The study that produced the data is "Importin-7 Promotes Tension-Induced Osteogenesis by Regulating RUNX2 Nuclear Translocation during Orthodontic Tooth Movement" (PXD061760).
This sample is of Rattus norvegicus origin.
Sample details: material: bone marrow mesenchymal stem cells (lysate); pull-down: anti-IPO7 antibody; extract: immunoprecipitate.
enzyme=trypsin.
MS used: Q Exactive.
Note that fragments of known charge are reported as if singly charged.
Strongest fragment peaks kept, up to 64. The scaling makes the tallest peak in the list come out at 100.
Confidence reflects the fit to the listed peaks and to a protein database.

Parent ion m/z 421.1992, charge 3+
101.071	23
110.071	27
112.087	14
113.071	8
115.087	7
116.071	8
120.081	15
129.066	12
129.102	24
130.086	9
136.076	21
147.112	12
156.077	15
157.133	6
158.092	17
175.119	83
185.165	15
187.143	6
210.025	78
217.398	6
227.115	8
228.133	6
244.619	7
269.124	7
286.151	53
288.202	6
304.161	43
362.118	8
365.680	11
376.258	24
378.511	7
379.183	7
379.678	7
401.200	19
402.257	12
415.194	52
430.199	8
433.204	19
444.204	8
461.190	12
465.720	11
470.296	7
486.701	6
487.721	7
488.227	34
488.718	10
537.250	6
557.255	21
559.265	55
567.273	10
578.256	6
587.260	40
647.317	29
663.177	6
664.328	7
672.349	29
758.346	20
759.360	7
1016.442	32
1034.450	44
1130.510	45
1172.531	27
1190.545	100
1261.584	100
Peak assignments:
  175.119 y1
  304.161 y2
  433.204 y3
  461.190 y7++
  1034.450 y8
  567.273 y9++
  378.511 y9+++
  1190.545 y10
  129.066 b2
  228.133 b3
  415.194 b8++
  158.092 y1-NH3
  286.151 y2-H2O
  1016.442 y8-H2O
  1172.531 y10-H2O
  587.260 y10-NH3++
  101.071 a2
  1261.584 precursor
  110.071 H immonium
  112.087 R-NH3 immonium
Proposed peptide: AGVLAHLEEER, carrying a calcium ion in place of two protons (+37.947 Da) at an undetermined site [high]
Observed mass: 1260.576 Da